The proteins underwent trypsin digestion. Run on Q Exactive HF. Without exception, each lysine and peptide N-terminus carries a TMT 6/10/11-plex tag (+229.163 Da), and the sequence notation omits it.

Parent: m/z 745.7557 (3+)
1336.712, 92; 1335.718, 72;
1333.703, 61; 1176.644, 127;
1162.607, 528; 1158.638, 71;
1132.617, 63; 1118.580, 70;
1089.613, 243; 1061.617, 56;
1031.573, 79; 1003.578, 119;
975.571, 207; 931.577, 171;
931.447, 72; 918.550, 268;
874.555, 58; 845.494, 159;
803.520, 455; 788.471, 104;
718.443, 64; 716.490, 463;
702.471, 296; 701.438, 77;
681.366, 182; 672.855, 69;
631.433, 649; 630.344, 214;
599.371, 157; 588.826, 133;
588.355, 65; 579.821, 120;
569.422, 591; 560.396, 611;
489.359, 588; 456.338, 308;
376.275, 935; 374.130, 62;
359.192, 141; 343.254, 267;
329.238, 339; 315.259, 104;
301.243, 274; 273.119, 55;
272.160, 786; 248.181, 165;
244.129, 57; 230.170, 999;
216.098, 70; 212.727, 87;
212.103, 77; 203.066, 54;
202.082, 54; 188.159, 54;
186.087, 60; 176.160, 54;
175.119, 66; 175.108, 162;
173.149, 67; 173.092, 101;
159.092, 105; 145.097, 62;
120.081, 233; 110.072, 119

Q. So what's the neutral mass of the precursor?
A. The m/z less the proton mass (1.00728), all multiplied by 3, is 2234.245 Da.

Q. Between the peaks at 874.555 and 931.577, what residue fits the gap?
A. The difference is 57.022, which corresponds to glycine (G), residue mass 57.021.

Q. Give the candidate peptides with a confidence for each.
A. LLLFSDGNSQGATAAAIK
P(correct): 0.99

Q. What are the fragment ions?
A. [(230.170, "intact tag"), (376.275, "y1"), (631.433, "y4"), (560.396, "y3"), (569.422, "b3"), (489.359, "y2"), (716.490, "b4"), (803.520, "b5"), (456.338, "b2"), (702.471, "y5"), (918.550, "b6"), (343.254, "b1"), (1089.613, "b8"), (120.081, "immonium F"), (975.571, "b7"), (931.577, "y8"), (1176.644, "b9"), (315.259, "a1"), (173.092, "AT internal"), (1158.638, "b9-H2O"), (216.098, "SQ internal"), (145.097, "AT-CO internal"), (374.130, "SDGN internal"), (186.087, "QG internal"), (874.555, "y7"), (244.129, "ATA internal"), (1061.617, "a8"), (273.119, "SQG internal"), (202.082, "NS internal"), (203.066, "SD internal")]

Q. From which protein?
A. Collagen alpha-1(VI) chain (COL6A1, A0A3Q2KM06), residues 938 to 955.